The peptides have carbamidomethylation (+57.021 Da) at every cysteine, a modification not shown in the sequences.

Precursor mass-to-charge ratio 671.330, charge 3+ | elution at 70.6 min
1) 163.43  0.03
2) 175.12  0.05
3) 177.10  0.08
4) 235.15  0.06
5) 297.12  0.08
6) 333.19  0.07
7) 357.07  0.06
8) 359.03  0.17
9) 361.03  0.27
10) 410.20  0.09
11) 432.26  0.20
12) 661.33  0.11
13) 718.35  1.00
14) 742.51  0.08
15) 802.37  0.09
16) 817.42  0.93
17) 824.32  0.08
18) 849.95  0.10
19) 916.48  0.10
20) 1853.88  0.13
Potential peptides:
  ENALEYVGGYVVGNDVSAR (probable, 90%)
Molecular formula: C87H134N24O31
Intensity explained: 72%
Bond coverage: 7 of 18
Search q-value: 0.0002
Protein match: Fumarylacetoacetate (FAA) hydrolase family protein (FOB64_005372, A0A8H6F0Y6)
Position in protein: 69-87
Protein's organism: Candida albicans
Observed mass: 2010.968 Da
Residues the ladder does not order: E1-Y10, N14-D15, S17-A18
Peak labels: 718.35 y7, 817.42 y8, 432.26 y4, 661.33 y6, 916.48 y9, 802.37 b7-NH3, 410.20 b4-H2O, 297.12 b3-H2O, 333.19 y3, 175.12 y1

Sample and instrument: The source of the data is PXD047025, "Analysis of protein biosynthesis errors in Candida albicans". Origin (species): Candida albicans. The sample: strain: T0; genotype: wild type; material: cells; medium: YPD; time: exponential phase (OD 1.0-1.5). Digest: trypsin. The instrument used was Q Exactive.